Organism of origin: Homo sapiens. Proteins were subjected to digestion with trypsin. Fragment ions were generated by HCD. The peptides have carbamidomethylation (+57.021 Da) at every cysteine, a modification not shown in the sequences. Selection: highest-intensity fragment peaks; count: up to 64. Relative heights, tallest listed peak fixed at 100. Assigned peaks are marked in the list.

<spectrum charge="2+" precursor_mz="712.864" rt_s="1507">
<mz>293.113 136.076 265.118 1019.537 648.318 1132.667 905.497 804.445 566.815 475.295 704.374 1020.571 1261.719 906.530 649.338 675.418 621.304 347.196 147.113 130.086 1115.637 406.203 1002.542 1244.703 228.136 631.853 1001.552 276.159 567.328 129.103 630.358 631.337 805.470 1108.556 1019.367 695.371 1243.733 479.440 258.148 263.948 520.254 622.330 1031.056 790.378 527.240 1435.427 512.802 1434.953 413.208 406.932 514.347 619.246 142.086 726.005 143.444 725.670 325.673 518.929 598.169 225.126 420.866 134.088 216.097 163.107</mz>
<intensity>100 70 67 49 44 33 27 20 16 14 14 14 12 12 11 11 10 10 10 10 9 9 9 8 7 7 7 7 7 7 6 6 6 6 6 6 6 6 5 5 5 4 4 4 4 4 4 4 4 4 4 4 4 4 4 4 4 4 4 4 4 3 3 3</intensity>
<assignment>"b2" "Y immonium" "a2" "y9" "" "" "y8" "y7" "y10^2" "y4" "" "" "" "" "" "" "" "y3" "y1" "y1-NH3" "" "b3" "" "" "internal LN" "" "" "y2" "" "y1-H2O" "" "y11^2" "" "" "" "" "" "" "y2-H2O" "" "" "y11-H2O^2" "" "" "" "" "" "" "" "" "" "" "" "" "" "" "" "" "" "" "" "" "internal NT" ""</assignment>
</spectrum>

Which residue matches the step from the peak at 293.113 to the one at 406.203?
Spacing 113.090 -> leucine or isoleucine (L/I), residue mass 113.084.

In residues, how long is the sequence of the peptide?
A total of 12 residues.

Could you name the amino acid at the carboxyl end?
Residue: lysine (K).

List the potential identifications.
YELNTETVKAEK (99%)